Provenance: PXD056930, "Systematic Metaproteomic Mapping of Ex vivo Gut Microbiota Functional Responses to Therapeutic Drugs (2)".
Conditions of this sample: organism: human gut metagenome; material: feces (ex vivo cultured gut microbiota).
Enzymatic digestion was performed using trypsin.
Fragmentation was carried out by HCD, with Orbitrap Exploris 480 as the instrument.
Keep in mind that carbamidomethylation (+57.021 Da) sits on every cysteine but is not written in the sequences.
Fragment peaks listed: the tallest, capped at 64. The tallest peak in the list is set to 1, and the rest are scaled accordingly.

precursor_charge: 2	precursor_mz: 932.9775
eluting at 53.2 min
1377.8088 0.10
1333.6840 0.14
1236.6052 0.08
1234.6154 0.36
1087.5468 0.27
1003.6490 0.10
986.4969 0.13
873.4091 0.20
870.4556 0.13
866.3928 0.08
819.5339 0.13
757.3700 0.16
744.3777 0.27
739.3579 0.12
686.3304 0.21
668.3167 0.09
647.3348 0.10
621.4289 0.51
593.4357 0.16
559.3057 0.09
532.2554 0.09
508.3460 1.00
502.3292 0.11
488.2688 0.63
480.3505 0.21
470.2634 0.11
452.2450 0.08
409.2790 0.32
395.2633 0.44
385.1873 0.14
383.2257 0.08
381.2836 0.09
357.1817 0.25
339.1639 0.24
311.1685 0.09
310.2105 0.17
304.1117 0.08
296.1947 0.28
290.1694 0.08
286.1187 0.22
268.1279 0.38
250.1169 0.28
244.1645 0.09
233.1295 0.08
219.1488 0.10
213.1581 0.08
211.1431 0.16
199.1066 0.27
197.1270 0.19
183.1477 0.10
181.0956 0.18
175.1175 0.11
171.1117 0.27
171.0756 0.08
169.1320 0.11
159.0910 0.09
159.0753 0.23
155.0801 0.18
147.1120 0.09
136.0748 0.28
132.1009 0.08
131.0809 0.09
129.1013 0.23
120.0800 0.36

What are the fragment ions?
[(120.08, "immonium F"), (1234.62, "y11"), (744.38, "y7"), (1087.55, "y10"), (1333.68, "y12"), (986.50, "y9"), (175.12, "y1"), (219.15, "a2"), (532.26, "b5")]

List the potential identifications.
{"FVPGMVFTIEPMVNAGR": 0.99}